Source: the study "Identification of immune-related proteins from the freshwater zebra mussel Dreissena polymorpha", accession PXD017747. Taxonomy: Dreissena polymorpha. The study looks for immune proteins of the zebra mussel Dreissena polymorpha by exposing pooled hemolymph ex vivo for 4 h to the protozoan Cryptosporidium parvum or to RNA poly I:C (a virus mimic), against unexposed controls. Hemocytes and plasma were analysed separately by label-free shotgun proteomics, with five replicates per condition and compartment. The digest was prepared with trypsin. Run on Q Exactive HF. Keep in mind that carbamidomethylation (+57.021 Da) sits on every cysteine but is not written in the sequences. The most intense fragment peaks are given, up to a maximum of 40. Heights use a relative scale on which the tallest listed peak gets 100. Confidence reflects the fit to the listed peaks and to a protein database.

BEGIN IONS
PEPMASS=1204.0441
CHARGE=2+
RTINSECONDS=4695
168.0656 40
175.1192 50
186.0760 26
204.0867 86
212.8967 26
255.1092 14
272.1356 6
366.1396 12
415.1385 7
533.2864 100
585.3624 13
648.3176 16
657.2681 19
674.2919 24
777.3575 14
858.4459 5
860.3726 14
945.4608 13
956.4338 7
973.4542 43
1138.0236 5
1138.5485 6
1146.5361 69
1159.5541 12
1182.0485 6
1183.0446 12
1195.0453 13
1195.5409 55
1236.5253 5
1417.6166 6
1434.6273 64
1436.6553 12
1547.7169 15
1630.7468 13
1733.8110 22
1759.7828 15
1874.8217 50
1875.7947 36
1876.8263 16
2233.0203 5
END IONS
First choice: DRCLEWLPTGWSEEDCVVR
How sure: near certain
Runners-up: none found
Modified residues: only the fixed ones; Molecular formula: C103H155N29O34S2; Matched intensity: 68%; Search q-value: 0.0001; Protein match: C-type lectin domain-containing protein (DPMN_120868, A0A9D4GPR0); Neutral mass: 2406.074 Da
Assignments:
- y4+, 533.29
- y18++, 1146.54
- y12+, 1434.63
- parent-NH3++, 1195.54
- y1+, 175.12
- b15+, 1874.82
- b7+, 973.45
- b5+, 674.29
- y14+, 1733.81
- b5-NH3+, 657.27
- y5+, 648.32
- b14+, 1759.78
- y13+, 1547.72
- b6+, 860.37
- y6+, 777.36
- b2-NH3+, 255.11
- a7+, 945.46
- parent-H2O++, 1195.05
- b13+, 1630.75
- b3-NH3+, 415.14
- b7-NH3+, 956.43
- b2+, 272.14
- y12-NH3+, 1417.62
- y10+, 1236.53
- y18-NH3++, 1138.02